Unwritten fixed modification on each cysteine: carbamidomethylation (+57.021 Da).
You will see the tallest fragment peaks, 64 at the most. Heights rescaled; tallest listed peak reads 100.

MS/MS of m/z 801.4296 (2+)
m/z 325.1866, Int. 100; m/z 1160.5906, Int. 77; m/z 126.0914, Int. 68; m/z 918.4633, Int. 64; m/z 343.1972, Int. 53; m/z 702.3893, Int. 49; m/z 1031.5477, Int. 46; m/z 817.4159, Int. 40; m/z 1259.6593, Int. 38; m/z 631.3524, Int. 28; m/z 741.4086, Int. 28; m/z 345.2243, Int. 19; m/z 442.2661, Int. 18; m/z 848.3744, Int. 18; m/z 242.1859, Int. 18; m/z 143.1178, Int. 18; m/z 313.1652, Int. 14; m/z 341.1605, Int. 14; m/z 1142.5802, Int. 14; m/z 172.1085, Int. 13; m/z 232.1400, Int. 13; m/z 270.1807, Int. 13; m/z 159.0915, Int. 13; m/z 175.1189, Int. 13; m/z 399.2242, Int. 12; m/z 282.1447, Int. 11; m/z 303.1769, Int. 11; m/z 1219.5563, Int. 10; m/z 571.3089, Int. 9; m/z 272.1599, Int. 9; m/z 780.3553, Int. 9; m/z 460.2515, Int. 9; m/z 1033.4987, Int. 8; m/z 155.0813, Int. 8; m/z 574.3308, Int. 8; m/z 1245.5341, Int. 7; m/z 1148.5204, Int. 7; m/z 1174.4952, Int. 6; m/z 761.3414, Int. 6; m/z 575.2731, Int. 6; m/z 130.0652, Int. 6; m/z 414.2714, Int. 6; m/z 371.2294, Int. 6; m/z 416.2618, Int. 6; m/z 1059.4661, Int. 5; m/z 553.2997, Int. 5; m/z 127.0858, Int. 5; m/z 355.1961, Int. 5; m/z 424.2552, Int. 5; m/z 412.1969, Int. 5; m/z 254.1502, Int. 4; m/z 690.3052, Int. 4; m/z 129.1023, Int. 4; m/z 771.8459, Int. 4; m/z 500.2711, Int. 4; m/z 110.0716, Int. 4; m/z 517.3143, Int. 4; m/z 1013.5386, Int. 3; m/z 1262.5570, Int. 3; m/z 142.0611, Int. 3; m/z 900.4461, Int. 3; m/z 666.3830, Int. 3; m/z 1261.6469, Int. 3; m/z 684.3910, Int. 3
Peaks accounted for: 175.12 is y1; 232.14 is y2; 303.18 is y3; 416.26 is y4; 517.31 is y5; 574.33 is y6; 631.35 is y7; 702.39 is y8; 817.42 is y9; 918.46 is y10; 1031.55 is y11; 1160.59 is y12; 1259.66 is y13; 343.20 is b3; 442.27 is b4; 571.31 is b5; 684.39 is b6; 900.45 is y10-H2O; 1013.54 is y11-H2O; 1142.58 is y12-H2O; 155.08 is b2-H2O; 325.19 is b3-H2O; 424.26 is b4-H2O; 553.30 is b5-H2O; 666.38 is b6-H2O; 414.27 is a4; 242.19 is internal-K[Acetyl]V-CO; 254.15 is internal-TK[Acetyl]-H2O; 270.18 is internal-K[Acetyl]V; 272.16 is internal-TK[Acetyl]; 371.23 is internal-TK[Acetyl]V; 399.22 is internal-K[Acetyl]VE; 500.27 is internal-TK[Acetyl]VE; 126.09 is imm K(ac)-NH3; 143.12 is imm K(ac)
Peptide: ATK[Acetyl]VELTDAGGTLAGR
Certainty: confident
Chemical formula: C67H116N20O25
Error: +1.6 ppm
Backbone bonds with an ion: 13 of 15
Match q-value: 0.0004
Observed mass: 1600.845 Da
Stretches of unproven order: A1-K3

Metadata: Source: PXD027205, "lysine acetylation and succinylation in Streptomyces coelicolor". The origin of the sample is Streptomyces coelicolor. Sample details: strain: M145; material: mycelium cells; medium: TSB with 50 mM glucose; time: log phase, 2 days. Proteolytic enzyme: trypsin. Run on Q Exactive HF-X, fragmented with HCD.